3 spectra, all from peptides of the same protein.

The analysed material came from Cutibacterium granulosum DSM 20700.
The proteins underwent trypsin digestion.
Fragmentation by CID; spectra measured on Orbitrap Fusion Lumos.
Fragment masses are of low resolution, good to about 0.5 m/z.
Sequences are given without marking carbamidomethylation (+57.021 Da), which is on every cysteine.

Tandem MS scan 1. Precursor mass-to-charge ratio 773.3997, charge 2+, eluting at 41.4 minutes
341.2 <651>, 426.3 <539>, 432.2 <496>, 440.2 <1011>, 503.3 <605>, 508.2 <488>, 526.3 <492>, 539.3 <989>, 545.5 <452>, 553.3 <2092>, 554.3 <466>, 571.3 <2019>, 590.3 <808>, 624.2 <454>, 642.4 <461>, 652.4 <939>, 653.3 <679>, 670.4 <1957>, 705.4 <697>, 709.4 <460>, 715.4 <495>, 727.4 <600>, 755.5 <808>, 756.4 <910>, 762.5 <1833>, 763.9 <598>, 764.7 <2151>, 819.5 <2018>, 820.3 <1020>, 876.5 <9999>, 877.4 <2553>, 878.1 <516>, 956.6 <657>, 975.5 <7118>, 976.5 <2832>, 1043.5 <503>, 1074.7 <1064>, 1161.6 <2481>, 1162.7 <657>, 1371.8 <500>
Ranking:
#1 VDGLSVVGGGDSASAVR (0.99)
Fragment annotation: y4+ (432.2), y5+ (503.3), y6+ (590.3), y7+ (705.4), y8+ (762.5), y9+ (819.5), y10+ (876.5), y11+ (975.5), y12+ (1074.7), y13+ (1161.6), b6+ (571.3), b7+ (670.4), b8+ (727.4), b11+ (956.6), b12+ (1043.5), b16+ (1371.8), b6-H2O+ (553.3), b7-H2O+ (652.4), b8-H2O+ (709.4), a7+ (642.4), a9+ (756.4), precursor-H2O++ (764.7), y9+ iso1 (820.3), y10+ iso1 (877.4), y11+ iso1 (976.5), y13+ iso1 (1162.7)

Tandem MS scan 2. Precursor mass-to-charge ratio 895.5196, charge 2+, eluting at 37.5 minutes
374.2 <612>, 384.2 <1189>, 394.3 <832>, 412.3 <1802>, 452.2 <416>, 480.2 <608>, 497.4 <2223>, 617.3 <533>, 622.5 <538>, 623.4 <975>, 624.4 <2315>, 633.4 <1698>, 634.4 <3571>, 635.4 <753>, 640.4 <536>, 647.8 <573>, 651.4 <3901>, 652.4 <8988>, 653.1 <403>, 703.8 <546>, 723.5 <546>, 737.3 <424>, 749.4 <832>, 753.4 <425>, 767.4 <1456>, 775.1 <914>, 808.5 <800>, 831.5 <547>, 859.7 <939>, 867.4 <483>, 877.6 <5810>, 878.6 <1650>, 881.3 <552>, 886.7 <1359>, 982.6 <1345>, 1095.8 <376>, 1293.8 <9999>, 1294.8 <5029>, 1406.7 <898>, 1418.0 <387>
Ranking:
#1 IKAALPTLTQLHEAGAR (0.99)
Fragment annotation: y4+ (374.2), y6+ (640.4), y7+ (753.4), y8+ (881.3), y9+ (982.6), y12+ (1293.8), y12++ (647.8), y13+ (1406.7), y13++ (703.8), y15++ (775.1), b4+ (384.2), b5+ (497.4), b8+ (808.5), b5-NH3+ (480.2), precursor-H2O++ (886.7), y12+ iso1 (1294.8)

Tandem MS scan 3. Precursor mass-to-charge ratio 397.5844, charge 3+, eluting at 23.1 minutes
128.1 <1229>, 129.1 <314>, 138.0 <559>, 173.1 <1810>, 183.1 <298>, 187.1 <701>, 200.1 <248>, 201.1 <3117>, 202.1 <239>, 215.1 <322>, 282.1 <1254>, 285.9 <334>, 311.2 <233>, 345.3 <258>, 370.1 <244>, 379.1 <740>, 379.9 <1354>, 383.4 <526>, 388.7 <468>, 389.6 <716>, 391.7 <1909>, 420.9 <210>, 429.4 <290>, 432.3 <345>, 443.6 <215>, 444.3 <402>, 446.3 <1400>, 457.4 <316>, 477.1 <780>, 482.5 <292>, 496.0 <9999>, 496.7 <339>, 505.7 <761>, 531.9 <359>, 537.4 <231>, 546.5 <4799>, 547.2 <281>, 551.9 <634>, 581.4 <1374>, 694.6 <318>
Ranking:
#1 VTVLAHLGRPK (0.99)
Fragment annotation: y4+ (457.4), y5++ (285.9), y8++ (446.3), y9++ (496.0), y10++ (546.5), b2+ (201.1), b2-H2O+ (183.1), b3-H2O+ (282.1), a2+ (173.1), precursor-H2O+++ (391.7)

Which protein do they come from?
Phosphoglycerate kinase (pgk, U1F9C7).

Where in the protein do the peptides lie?
IKAALPTLTQLHEAGAR (36-52), VTVLAHLGRPK (53-63), VDGLSVVGGGDSASAVR (348-364).

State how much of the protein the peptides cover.
The peptides cover 45 of the 402 residues, i.e. 11%.